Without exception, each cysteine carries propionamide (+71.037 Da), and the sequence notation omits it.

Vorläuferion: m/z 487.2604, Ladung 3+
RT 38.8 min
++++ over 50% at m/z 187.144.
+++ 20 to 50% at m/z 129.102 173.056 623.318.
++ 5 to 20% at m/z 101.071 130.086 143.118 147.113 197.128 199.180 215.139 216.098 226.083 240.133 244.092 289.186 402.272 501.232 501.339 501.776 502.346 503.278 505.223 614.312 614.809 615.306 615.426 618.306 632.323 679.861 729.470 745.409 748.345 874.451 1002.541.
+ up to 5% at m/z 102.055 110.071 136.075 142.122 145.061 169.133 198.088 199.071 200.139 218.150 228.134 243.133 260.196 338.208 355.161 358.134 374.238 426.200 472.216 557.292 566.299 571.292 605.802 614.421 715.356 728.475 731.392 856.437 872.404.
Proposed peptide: TLNEKEIEENLK
Posterior probability: 99%
Calculated monoisotopic mass: 1458.7566 Da | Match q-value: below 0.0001 | Taxon: Bos taurus
Identified fragments:
102.055,E immonium
129.102,y1-H2O
130.086,y1-NH3
147.113,y1
187.144,a2
197.128,b2-H2O
200.139,internal-LN-CO
215.139,b2
216.098,internal-NE-CO
226.083,internal-NE-H2O
228.134,internal-LN
243.133,internal-EI
244.092,internal-NE
260.196,y2
374.238,y3
501.232,internal-NEKE
501.776,y8²⁺
503.278,y4
557.292,y9-H2O²⁺
566.299,y9²⁺
614.312,y5-H2O
614.809,y10-NH3²⁺
615.306,y10-NH3²⁺ iso1
623.318,y10²⁺
632.323,y5
679.861,y11²⁺
715.356,b6
745.409,y6
856.437,y7-H2O
874.451,y7
1002.541,y8

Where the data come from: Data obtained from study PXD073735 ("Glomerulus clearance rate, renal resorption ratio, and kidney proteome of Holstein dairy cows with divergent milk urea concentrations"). The analysed material came from Bos taurus. Experimental condition: strain: German Holstein; material: kidney cortex and medulla; medium: total mixed ration, 15% crude protein. Enzyme: trypsin. Data were collected on Q Exactive HF.